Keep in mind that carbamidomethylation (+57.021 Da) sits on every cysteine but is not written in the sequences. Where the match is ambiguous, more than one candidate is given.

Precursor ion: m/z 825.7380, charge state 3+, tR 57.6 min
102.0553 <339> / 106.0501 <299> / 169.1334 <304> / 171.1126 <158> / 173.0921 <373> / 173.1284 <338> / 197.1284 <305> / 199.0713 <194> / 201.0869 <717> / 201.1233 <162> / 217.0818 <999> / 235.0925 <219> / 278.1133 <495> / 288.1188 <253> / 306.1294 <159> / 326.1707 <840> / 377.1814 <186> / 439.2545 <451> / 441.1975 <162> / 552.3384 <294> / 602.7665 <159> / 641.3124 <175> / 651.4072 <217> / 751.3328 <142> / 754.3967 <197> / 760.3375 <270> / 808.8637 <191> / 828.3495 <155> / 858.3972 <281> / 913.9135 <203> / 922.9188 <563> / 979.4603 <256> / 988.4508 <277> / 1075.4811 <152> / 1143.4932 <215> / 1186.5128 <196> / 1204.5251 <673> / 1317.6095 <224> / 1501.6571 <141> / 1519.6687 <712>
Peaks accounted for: 106.0501 (y1), 235.0925 (y2), 306.1294 (y3), 278.1133 (b2), 377.1814 (b3), 988.4508 (b8), 1075.4811 (b9), 1204.5251 (b10), 602.7665 (b10 2+), 1317.6095 (b11), 1519.6687 (b13), 760.3375 (b13 2+), 808.8637 (b14 2+), 858.3972 (b15 2+), 922.9188 (b16 2+), 979.4603 (b17 2+), 217.0818 (y2-H2O), 288.1188 (y3-H2O), 1186.5128 (b10-H2O), 1501.6571 (b13-H2O), 751.3328 (b13-H2O 2+), 913.9135 (b16-H2O 2+), 169.1334 (internal VP-CO), 171.1126 (internal VA), 173.0921 (internal AE-CO), 173.1284 (internal LS-CO), 197.1284 (internal VP), 201.0869 (internal AE), 201.1233 (internal LS), 326.1707 (internal PVE), 439.2545 (internal PVEL), 441.1975 (internal DPVE), 552.3384 (internal PVELL), 651.4072 (internal PVELLV), 102.0553 (imm(E))
Leading candidate: SW(kyn)VPHTFESELSDPVELLVAES 90%
Chemical formula: C111H167N25O39 | Calculated mass: 2474.1853 Da | Explained intensity: 93% | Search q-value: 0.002 | Protein: Alpha-1B-glycoprotein (A1BG, P04217) | Residues: 474-495 | Protein's organism: Homo sapiens | Neutral mass: 2474.192 Da

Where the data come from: The sample is from Homo sapiens. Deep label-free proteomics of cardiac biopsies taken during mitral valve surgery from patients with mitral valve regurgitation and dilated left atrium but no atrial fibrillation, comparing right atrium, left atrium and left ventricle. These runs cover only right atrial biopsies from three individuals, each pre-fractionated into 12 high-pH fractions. Recorded for this sample: material: right atrium biopsy; clinical group: mitral valve regurgitation; fraction: 2. The digestion used trypsin. For these measurements the instrument was Q Exactive and fragmentation was done by HCD.